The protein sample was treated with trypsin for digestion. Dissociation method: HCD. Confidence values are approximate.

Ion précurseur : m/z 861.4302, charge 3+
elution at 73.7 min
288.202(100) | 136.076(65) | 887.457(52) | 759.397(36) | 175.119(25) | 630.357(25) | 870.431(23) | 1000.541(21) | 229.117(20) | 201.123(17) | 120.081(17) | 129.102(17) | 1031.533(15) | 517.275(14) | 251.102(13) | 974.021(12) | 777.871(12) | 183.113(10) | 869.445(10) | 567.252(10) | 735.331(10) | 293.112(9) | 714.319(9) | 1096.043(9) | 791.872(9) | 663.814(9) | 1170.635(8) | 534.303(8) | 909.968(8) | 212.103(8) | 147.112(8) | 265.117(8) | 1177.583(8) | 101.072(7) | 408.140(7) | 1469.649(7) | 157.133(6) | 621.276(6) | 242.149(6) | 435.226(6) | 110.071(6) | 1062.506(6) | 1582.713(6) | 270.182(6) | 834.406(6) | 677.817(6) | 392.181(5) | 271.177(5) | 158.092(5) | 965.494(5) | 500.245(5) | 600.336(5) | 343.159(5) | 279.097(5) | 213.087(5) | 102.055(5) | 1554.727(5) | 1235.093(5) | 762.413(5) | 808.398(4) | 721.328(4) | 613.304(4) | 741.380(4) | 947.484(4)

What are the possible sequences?
LDYEDKFRDTEGLIQEINDLR [0.99]

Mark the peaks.
| m/z | ion |
|---|---|
| 288.202 | y2 |
| 136.076 | Imm-Y |
| 887.457 | y7 |
| 759.397 | y6 |
| 175.119 | y1 |
| 630.357 | y5 |
| 870.431 | y7-NH3 |
| 1000.541 | y8 |
| 229.117 | b2 |
| 201.123 | a2 |
| 120.081 | Imm-F |
| 1031.533 | y17++ |
| 517.275 | y4 |
| 251.102 | int. DY-CO |
| 974.021 | y16++ |
| 869.445 | y7-H2O |
| 735.331 | b12++ |
| 293.112 | int. YE |
| 1096.043 | y18++ |
| 791.872 | b13++ |
| 1170.635 | y10 |
| 909.968 | y15++ |
| 265.117 | int. YE-CO |
| 1177.583 | y19++ |
| 101.072 | Imm-Q |
| 408.140 | int. DYE |
| 1469.649 | b12 |
| 242.149 | int. IQ |
| 435.226 | y7-H2O++ |
| 392.181 | b3 |
| 271.177 | y2-NH3 |
| 158.092 | y1-NH3 |
| 965.494 | y16-NH3++ |
| 500.245 | y4-NH3 |
| 343.159 | int. IND |
| 279.097 | int. DY |
| 102.055 | Imm-E |
| 1235.093 | y20++ |
| 741.380 | y6-H2O |

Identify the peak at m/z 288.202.
The signal at m/z 288.202 corresponds to y2, namely the last 2 residues (LR), charge 1+.

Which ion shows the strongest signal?
At m/z 288.202 the ion is y2, which denotes the last 2 residues (LR), charge 1+.

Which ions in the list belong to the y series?
y1, y2, y4, y5, y6, y7, y8, y10, y15, y16, y17, y18, y19 and y20.